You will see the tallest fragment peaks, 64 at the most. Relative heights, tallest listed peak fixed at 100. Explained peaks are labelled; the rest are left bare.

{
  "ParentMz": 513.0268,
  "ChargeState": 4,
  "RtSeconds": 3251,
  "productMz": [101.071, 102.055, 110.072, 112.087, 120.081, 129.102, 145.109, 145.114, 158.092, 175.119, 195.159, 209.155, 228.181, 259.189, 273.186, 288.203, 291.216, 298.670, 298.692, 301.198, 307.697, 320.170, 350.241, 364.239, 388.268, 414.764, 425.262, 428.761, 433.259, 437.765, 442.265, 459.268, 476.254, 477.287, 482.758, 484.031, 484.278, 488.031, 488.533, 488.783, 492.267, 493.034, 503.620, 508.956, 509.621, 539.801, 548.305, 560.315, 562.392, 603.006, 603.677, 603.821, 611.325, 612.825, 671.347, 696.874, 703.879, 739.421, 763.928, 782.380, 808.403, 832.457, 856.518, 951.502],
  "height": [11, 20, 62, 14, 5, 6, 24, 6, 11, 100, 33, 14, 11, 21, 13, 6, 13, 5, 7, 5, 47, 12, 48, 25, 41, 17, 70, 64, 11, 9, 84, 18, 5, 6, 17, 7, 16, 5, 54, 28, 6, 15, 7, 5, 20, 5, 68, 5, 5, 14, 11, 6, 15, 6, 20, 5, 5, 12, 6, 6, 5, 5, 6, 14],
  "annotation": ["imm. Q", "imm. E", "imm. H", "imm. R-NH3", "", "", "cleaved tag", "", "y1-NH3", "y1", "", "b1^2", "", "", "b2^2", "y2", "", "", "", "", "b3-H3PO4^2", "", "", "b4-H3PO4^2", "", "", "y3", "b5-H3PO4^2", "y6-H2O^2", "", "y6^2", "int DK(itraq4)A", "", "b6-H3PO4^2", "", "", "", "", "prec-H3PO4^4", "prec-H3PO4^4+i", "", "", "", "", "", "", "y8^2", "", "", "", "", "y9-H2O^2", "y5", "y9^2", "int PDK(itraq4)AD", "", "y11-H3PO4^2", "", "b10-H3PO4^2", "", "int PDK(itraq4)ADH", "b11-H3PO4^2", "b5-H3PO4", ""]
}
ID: (itraq4)-K(itraq4)QS(ph)LEPDK(itraq4)ADHIR (confident, 99%)
Explained intensity: 66% | Backbone bonds with an ion: 9 of 12 | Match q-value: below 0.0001 | Organism: Mus musculus | Measured neutral mass: 2048.078 Da

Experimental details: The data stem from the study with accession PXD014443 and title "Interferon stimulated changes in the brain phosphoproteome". Organism(s): Mus musculus. Sample details: material: primary astrocytes; extract: singly phosphorylated peptides; fraction: 2. Digestion was done with trypsin. MS used: Q Exactive.